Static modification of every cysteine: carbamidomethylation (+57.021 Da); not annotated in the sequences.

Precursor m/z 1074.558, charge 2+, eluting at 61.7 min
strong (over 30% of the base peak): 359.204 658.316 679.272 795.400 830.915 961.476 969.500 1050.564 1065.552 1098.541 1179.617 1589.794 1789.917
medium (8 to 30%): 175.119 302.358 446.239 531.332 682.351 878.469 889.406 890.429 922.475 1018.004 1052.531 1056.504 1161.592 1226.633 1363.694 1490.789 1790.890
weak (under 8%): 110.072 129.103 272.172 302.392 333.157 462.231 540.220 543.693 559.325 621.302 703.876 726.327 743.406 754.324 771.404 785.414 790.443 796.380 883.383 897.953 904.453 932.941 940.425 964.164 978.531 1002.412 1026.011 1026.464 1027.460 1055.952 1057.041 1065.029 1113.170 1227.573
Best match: ILGGFAPEHKEPTLPSDSPR (confident)
Bonds covered: 14 of 19; Source protein: Non-receptor tyrosine-protein kinase TNK1 (TNK1, Q13470); Observed mass: 2147.101 Da
Ion assignments: imm(H) = 110.072 | y1 = 175.119 | y2 = 272.172 | int. GGFA = 333.157 | y3 = 359.204 | a6 = 531.332 | b6 = 559.325 | int. PEHKE = 621.302 | y6 = 658.316 | y12^2 = 682.351 | y7 = 771.404 | b8 = 785.414 | y14^2 = 795.400 | y15^2 = 830.915 | y16^2 = 904.453 | b9 = 922.475 | y18^2 = 961.476 | y9 = 969.500 | y19^2 = 1018.004 | b10 = 1050.564 | p-H2O^2 = 1065.552 | y10 = 1098.541 | b11-H2O = 1161.592 | b11 = 1179.617 | y11 = 1226.633 | y12 = 1363.694 | b14 = 1490.789 | y14 = 1589.794 | b17 = 1789.917 | y16-NH3 = 1790.890

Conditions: Organism: Homo sapiens. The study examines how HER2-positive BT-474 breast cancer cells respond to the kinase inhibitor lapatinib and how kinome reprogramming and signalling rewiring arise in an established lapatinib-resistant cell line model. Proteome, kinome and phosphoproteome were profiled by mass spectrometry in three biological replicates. The sample: material: cultured breast cancer cells. Digestion protease: trypsin. The fragments were produced by HCD.